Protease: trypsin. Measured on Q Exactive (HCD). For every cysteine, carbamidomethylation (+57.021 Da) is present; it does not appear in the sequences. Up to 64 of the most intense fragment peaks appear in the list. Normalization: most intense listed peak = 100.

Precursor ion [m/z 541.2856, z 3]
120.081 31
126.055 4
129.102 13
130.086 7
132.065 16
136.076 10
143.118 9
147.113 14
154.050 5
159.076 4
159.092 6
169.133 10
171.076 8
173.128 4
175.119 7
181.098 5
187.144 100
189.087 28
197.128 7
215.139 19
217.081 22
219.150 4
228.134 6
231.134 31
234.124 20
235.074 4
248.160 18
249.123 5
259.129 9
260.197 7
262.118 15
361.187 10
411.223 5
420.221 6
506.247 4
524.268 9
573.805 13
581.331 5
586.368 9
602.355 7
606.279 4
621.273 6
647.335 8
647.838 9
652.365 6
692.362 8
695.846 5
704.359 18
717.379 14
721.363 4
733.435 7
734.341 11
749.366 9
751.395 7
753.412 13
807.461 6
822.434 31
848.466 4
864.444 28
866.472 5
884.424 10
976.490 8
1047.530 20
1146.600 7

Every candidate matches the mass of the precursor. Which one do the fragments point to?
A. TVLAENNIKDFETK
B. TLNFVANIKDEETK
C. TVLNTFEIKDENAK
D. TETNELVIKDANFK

Option: B; peptide: TLNFVANIKDEETK. A count of matched b and y ions gives 3 for A, 13 for B, 2 for C and 1 for D.

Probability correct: 99%
Fragment ions: 187.144 is a2, 120.081 is imm. F, 231.134 is y2-17, 234.124 is int NF-28, 1047.530 is y9, 215.139 is b2, 248.160 is y2, 704.359 is y12(2+), 262.118 is int NF, 147.113 is y1, 129.102 is y1-18, 573.805 is y10(2+), 361.187 is int NFV, 647.838 is y11(2+) iso1, 524.268 is y9(2+), 749.366 is y6, 976.490 is y8, 647.335 is y11(2+), 1146.600 is y10, 130.086 is y1-17, 197.128 is b2-18, 621.273 is y5, 228.134 is int LN, 695.846 is y12-17(2+), 506.247 is y4